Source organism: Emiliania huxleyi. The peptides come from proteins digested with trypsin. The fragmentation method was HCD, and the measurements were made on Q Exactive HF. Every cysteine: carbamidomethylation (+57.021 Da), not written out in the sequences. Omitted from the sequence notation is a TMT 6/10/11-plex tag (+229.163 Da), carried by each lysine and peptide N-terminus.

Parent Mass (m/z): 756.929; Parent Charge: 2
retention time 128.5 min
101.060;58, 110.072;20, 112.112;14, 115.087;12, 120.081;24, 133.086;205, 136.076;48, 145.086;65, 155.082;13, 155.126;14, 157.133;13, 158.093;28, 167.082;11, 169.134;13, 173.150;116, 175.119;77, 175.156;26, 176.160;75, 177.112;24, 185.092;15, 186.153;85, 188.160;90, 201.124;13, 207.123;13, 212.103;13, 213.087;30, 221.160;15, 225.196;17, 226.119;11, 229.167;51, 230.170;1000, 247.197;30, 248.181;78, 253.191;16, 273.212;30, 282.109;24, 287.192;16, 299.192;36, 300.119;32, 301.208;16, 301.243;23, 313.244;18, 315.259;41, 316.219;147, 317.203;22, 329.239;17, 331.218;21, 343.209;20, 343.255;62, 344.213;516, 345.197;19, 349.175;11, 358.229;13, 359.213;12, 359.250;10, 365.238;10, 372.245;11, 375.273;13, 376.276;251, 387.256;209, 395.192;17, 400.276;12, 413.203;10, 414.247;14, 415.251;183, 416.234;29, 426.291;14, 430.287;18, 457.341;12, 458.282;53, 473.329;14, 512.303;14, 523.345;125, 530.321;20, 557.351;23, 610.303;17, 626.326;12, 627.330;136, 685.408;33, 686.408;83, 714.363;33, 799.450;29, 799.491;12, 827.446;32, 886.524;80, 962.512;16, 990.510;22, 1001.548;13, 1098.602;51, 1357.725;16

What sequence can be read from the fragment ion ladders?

A neutral mass of 1511.843 Da follows from the precursor at m/z 756.929 with charge 2+.

In the y series, reading runs from the C-terminus and begins at water plus a proton (19.018):
y1 376.276: +357.258 = K(+229.16)
y2 523.345: +147.069 = F
y3 686.408: +163.063 = Y
y4 799.491: +113.083 = L/I
y5 886.524: +87.033 = S
y6 1001.548: +115.024 = D
y7 1098.602: +97.054 = P
How far from the last y ion to MH+? 414.25 = maybe A + N, or G + Q, after taking off the terminal +229.16; order not shown

Take a proton (1.007) as the start and read the b series from the N-terminus:
b1 344.213: +343.206 = N with the terminal +229.16
b2 415.251: +71.038 = A
b3 512.303: +97.052 = P
b4 627.330: +115.027 = D
b5 714.363: +87.033 = S
b6 827.446: +113.083 = L/I
b7 990.510: +163.064 = Y
Mass difference, last b ion to MH+ minus H2O: 504.33 = maybe F + K(+229.16); order not shown

The matched sequence, NAPDSLYFK, has a theoretical mass of 1511.839 Da. Note that the steps do not separate L from I.

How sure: confident
What each peak is: 120.08 -> imm(F) | 136.08 -> imm(Y) | 230.17 -> whole tag | 282.11 -> int PDS-H2O | 300.12 -> int PDS | 316.22 -> a1+ | 344.21 -> b1+ | 359.25 -> y1-NH3+ | 376.28 -> y1+ | 387.26 -> a2+ | 413.20 -> int PDSL | 415.25 -> b2+ | 512.30 -> b3+ | 523.35 -> y2+ | 610.30 -> b4-NH3+ | 627.33 -> b4+ | 686.41 -> y3+ | 714.36 -> b5+ | 799.45 -> a6+ | 799.49 -> y4+ | 827.45 -> b6+ | 886.52 -> y5+ | 962.51 -> a7+ | 990.51 -> b7+ | 1001.55 -> y6+ | 1098.60 -> y7+